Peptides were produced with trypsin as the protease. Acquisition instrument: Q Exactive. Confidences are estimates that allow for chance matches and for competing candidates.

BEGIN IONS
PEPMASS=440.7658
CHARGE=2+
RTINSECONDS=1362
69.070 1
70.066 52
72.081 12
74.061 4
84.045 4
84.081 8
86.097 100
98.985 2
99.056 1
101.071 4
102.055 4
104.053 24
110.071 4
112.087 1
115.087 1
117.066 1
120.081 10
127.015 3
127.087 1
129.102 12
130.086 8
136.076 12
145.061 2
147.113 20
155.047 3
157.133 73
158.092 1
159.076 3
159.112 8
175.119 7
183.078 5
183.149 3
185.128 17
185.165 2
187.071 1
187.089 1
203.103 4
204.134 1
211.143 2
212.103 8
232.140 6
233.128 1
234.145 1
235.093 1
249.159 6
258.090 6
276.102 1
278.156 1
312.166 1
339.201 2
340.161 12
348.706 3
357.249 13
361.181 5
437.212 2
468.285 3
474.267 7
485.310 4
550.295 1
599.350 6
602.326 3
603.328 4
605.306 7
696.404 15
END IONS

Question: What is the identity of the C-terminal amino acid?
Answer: It is lysine (K).

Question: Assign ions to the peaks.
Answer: {"imm(P)": 70.066, "imm(Q-17)": 84.045, "imm(K-17)": 84.081, "imm(L/I)": 86.097, "imm(Q)": 101.071, "y1-18": 129.102, "y1-17": 130.086, "y1": 147.113, "a2": 157.133, "int. LP-28": 183.149, "b2": 185.128, "int. LP": 211.143, "int. PN": 212.103, "int. QPI": 339.201, "int. PNQ": 340.161, "y6^2+": 348.706, "y3": 357.249, "int. PNQP": 437.212, "y4-17": 468.285, "y4": 485.310, "int. PNQPI": 550.295, "y5": 599.350, "b6-18": 603.328, "y6": 696.404}

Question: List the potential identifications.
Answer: ALPNQPIK
Posterior probability: 98%
Alternatives: -
Likely interfering peptide: GSMMIEGR/2 at m/z 440.70, with b2 145.061, y1 175.119, y2 232.140, b3 276.102, y3 361.181, y4 474.267, y5 605.306